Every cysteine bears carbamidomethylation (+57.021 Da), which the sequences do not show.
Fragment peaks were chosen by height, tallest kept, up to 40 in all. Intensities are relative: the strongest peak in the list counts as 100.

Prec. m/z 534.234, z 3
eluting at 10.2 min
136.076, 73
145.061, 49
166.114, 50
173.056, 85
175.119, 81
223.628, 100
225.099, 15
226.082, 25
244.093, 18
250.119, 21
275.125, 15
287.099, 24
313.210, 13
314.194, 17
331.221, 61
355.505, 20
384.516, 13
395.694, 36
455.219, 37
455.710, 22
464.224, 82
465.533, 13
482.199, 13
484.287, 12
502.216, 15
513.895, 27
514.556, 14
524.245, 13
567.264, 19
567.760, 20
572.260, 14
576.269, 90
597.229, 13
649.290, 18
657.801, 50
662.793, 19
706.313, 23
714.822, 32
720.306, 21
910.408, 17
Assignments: 136.076: immonium Y, 145.061: a1+, 166.114: y2++, 173.056: b1+, 175.119: y1+, 223.628: y3++, 225.099: internal SH, 244.093: internal QD, 275.125: internal HH, 287.099: b2+, 313.210: y2-H2O+, 314.194: y2-NH3+, 331.221: y2+, 384.516: y9+++, 395.694: y6++, 455.219: y7-H2O++, 455.710: y7-NH3++, 464.224: y7++, 482.199: internal HTQD, 524.245: y8-NH3++, 567.264: y9-H2O++, 567.760: y9-NH3++, 576.269: y9++, 649.290: y10-NH3++, 657.801: y10++, 706.313: y11-NH3++, 714.822: y11++, 910.408: y7-NH3+
Interpretation: [Carbamyl]-ENYSHHTQDDRR
Match probability: 99%
Modifications: carbamylation on the N-terminus
Molecular formula: C63H93N25O25
Intensity explained: 84%
Protein: TATA-binding protein-associated factor 2N (TAF15, Q92804)
Species: Homo sapiens
Stretches of unproven order: S4-H5, T7-D9

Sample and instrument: Species of origin: Homo sapiens. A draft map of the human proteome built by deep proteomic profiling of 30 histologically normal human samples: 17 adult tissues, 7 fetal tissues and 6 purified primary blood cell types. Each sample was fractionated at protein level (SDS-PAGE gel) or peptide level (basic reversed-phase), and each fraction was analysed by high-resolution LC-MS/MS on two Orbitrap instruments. Conditions of this sample: clinical group: histologically normal; time: adult; material: CD4+ T cells; extract: basic reversed-phase peptide fractionation; method: basic reversed-phase fractionation, LTQ Orbitrap Elite; fraction: 13. Proteins were digested with trypsin. The spectra were recorded with HCD fragmentation.